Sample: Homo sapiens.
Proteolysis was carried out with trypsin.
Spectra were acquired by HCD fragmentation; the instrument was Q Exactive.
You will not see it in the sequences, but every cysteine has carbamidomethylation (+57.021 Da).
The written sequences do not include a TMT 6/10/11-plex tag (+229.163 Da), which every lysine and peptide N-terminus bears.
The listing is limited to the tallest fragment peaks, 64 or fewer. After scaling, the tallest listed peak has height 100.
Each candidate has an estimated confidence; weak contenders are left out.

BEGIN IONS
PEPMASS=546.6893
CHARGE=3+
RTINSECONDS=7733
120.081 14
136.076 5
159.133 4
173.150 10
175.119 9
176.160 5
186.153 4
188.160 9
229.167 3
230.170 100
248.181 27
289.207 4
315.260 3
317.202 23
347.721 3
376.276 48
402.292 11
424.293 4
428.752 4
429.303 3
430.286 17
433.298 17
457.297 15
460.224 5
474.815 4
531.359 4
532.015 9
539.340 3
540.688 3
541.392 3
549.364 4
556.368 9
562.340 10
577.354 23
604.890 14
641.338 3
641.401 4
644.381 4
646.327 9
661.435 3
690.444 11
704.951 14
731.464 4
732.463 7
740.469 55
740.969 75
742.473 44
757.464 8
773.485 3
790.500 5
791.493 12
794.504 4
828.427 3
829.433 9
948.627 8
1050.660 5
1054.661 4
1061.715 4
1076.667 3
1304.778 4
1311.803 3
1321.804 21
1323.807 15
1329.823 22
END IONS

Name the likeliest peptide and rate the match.
SIFLTNKK - 0.99

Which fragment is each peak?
{"imm F": 120.081, "tag ion": 230.170, "a1": 289.207, "b1": 317.202, "y1": 376.276, "a2": 402.292, "y3^2+": 424.293, "b2": 430.286, "y4^2+": 474.815, "y5^2+": 531.359, "precursor-H2O^3+": 540.688, "a3": 549.364, "b3": 577.354, "y6^2+": 604.890, "y7^2+": 661.435, "b4": 690.444, "b5-H2O": 773.485, "b5": 791.493, "y4": 948.627, "y5": 1061.715}

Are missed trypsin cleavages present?
1 altogether: after K7.

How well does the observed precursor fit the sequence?
With a calculated m/z of 546.6901, the error comes to -1.5 ppm.